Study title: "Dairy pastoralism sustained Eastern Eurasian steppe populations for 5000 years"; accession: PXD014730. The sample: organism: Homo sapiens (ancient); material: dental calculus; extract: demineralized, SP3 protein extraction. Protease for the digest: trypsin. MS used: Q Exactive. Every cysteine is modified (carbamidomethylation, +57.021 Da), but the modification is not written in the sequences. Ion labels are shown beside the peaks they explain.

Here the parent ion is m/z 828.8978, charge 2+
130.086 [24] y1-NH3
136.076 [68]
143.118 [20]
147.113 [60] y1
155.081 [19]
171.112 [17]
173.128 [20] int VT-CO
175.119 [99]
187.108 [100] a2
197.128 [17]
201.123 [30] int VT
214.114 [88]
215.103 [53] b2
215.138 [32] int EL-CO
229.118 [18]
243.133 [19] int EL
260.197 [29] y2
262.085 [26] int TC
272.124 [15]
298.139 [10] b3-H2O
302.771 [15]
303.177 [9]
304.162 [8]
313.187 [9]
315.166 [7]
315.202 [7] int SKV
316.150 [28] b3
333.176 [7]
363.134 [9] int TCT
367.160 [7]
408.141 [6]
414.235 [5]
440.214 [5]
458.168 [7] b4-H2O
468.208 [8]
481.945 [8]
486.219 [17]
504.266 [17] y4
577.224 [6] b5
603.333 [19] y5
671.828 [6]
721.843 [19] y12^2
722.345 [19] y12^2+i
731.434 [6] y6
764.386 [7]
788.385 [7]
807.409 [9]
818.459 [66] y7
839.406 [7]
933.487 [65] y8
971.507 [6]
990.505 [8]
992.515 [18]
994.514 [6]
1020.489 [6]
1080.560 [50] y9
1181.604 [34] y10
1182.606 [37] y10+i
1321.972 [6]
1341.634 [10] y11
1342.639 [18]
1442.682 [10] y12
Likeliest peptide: DVTCTFN(deam)SKVDELK (confidence 0.99)
PTMs: deamidation on N7 | Formula: C70H113N17O27S | Theoretical neutral mass: 1655.7713 Da | Precursor mass error: +5.9 ppm | Matched intensity: 59% | Bonds covered: 11 of 13 | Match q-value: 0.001 | Neutral mass: 1655.781 Da